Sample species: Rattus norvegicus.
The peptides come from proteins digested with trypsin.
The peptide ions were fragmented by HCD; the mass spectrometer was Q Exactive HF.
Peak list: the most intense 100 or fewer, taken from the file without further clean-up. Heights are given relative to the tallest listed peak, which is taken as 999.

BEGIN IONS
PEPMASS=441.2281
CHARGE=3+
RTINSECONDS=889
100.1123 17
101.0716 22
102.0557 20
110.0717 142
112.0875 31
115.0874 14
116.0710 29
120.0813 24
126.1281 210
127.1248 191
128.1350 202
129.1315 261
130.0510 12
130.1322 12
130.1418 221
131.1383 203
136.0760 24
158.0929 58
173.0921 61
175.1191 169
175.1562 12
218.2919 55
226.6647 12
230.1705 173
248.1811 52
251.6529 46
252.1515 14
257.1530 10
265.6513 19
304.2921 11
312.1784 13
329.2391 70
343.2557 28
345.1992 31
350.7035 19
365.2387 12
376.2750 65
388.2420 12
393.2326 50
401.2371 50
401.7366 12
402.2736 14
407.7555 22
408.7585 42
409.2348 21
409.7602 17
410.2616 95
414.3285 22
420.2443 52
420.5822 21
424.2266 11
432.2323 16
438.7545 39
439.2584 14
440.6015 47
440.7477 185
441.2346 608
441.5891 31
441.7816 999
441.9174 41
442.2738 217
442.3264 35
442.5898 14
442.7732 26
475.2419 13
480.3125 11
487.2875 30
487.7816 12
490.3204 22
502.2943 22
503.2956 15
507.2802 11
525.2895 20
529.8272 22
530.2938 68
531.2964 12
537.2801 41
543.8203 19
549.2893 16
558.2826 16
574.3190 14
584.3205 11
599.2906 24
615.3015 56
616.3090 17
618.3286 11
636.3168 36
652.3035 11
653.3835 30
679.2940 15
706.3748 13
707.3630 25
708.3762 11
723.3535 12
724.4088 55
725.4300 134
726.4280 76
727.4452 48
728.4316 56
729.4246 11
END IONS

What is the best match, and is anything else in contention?
[TMT6plex]-YHLGM[Oxidation]YHR (confidence 99%)

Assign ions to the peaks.
175.12: y1, 312.18: y2, 475.24: y3, 679.29: y5, 393.23: b1, 530.29: b2, 265.65: b2^2+, 350.70: b4^2+, 158.09: y1-17, 558.28: y4-64, 615.30: y5-64, 365.24: a1, 502.29: a2, 110.07: imm(H), 112.09: imm(R-17), 136.08: imm(Y), 230.17: cleaved tag, 126.13: tag reporter, 127.12: tag reporter, 128.14: tag reporter, 129.13: tag reporter, 130.13: tag reporter, 130.14: tag reporter, 131.14: tag reporter, 503.30: a2 13C, 531.30: b2 13C, 616.31: y5-64 13C

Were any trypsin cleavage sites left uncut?
There are none.